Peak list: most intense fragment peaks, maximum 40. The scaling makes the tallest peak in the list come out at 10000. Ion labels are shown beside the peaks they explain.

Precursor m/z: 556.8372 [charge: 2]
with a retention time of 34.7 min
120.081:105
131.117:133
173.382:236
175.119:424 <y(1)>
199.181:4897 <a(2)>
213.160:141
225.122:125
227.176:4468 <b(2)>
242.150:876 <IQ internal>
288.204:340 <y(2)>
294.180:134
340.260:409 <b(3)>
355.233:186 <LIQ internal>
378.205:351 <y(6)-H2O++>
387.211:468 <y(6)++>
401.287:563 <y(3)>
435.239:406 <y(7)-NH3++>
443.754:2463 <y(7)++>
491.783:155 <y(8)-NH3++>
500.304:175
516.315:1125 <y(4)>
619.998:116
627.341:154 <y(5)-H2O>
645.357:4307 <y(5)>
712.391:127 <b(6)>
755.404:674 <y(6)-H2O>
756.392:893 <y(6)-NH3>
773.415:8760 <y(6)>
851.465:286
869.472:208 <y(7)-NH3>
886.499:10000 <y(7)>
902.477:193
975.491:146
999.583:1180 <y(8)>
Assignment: LLIQEDLLR
Assignment confidence: very strong
Chemical formula: C50H89N13O15
Theoretical neutral mass: 1111.6601 Da
Precursor mass error: -0.2 ppm
Share of listed intensity explained: 96%
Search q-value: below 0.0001
From protein: Aliphatic sulfonates import ATP-binding protein SsuB (ssuB, A0A0D8FTK3)

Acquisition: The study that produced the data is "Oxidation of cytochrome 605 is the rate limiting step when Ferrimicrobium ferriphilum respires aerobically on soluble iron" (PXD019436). Sample from Ferrimicrobium acidiphilum DSM 19497. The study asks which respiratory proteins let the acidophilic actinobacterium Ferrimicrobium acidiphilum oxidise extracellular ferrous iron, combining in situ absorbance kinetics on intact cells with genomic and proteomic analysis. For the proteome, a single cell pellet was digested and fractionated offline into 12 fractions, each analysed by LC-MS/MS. Conditions of this sample: strain: DSM 19497; material: cells. The enzyme used for digestion was trypsin. Fragmentation: HCD; instrument: Orbitrap Fusion.